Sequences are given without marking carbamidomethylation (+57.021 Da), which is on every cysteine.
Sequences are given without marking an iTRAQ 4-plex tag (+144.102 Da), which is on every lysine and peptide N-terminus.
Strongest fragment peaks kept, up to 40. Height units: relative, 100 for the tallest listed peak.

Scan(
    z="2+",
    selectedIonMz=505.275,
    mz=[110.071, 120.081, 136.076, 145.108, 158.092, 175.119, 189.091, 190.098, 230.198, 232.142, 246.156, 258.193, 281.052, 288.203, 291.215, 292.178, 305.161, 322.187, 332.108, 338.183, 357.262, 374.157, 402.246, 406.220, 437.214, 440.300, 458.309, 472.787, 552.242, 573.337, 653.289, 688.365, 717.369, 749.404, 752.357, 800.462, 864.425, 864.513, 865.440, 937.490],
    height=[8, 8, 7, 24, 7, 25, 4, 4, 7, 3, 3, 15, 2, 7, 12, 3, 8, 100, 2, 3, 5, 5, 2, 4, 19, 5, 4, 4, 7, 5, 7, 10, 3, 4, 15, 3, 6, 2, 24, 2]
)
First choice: LLSDDFR
Estimated confidence: moderate, 65%
Alternatives: LLDSDFR - very weak, 5%
Matched peaks for the leading candidate:
mz,ion
175.12,y1+
322.19,y2+
437.21,y3+
552.24,y4+
752.36,y6+
258.19,b1+
458.31,b3+
573.34,b4+
688.37,b5+
158.09,y1-NH3+
305.16,y2-NH3+
440.30,b3-H2O+
230.20,a1+
120.08,F immonium
145.11,whole tag

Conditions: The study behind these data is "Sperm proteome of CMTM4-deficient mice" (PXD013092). The origin of the sample is Mus musculus. Enzyme: trypsin. Spectra from Q Exactive.